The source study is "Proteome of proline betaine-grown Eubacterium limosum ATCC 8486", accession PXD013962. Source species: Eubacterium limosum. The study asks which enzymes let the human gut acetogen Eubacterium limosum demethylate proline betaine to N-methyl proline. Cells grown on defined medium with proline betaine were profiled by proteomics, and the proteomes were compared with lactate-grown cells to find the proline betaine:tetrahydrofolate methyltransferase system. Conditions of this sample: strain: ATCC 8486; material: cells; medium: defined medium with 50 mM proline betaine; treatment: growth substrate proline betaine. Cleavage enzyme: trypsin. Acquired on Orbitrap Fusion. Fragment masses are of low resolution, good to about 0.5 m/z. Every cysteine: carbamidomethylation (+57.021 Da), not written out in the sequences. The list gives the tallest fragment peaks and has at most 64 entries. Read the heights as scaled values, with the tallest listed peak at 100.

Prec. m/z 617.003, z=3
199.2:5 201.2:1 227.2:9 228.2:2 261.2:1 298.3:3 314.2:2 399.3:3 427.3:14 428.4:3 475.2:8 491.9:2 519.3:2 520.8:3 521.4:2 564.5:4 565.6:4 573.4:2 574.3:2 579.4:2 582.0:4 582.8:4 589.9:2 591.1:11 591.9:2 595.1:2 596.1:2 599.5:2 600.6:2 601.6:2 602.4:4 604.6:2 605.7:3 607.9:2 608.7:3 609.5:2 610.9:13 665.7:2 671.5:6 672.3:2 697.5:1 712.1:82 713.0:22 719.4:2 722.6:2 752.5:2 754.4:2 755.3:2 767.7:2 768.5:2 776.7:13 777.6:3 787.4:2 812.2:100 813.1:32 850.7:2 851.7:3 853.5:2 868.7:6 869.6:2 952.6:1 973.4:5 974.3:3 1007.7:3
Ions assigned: y15++ at 812.2, y13++ at 712.1, b4 at 427.3, y14++ at 776.7, b2 at 227.2, y16++ at 868.7, y5 at 671.5, a2 at 199.2, y10++ at 564.5, b4 isotope at 428.4, a4 at 399.3, b3 at 298.3, y9++ at 520.8, b12++ at 589.9, y5 isotope at 672.3, b7 at 722.6
Possible identities:
- ILAEPVVSGVNVPHFDR - 99%
Formula: C84H133N23O24
Monoisotopic mass: 1847.9894 Da
Matched intensity: 59%
Bonds covered: 7 of 16
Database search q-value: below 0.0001
Order not shown by the fragments: P5-V7, G9-V12, P13-R17